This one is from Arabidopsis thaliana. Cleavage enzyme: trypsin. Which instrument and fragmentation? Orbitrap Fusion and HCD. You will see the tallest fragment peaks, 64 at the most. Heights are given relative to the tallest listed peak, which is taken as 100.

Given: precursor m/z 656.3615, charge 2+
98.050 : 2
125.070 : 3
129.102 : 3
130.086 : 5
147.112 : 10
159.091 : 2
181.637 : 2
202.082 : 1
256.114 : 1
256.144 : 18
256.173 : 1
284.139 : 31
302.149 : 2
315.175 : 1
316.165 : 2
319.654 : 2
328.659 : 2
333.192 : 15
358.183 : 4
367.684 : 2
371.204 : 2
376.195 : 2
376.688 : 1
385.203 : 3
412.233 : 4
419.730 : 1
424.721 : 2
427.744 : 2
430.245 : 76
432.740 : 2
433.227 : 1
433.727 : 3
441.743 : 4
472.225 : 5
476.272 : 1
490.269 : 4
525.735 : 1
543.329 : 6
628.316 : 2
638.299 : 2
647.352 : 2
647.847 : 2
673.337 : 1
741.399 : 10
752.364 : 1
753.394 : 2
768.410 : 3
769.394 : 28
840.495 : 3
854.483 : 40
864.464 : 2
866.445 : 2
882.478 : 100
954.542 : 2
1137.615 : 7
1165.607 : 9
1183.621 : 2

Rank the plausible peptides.
SNRNPSLLPWK, 99%

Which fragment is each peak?
y1 147.112; y2 333.192; y3 430.245; y4 543.329; y7 840.495; y8 954.542; b2 202.082; b3 358.183; b4 472.225; b6²⁺ 328.659; b7 769.394; b7²⁺ 385.203; b8 882.478; b8²⁺ 441.743; b9²⁺ 490.269; b10 1165.607; y1-H2O 129.102; y1-NH3 130.086; y2-NH3 316.165; y3-H2O 412.233; b6-H2O 638.299; b6-H2O²⁺ 319.654; b7-NH3 752.364; b7-H2O²⁺ 376.195; b7-NH3²⁺ 376.688; b8-H2O 864.464; b8-H2O²⁺ 432.740; b8-NH3²⁺ 433.227; a7 741.399; a8 854.483; a10 1137.615; precursor-H2O²⁺ 647.352; precursor-NH3²⁺ 647.847; int. PW-CO 256.144; int. PW 284.139; W immonium 159.091

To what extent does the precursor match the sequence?
Error in ppm: -0.8 (calculated m/z 656.3620).

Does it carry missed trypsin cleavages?
1 skipped, after R3.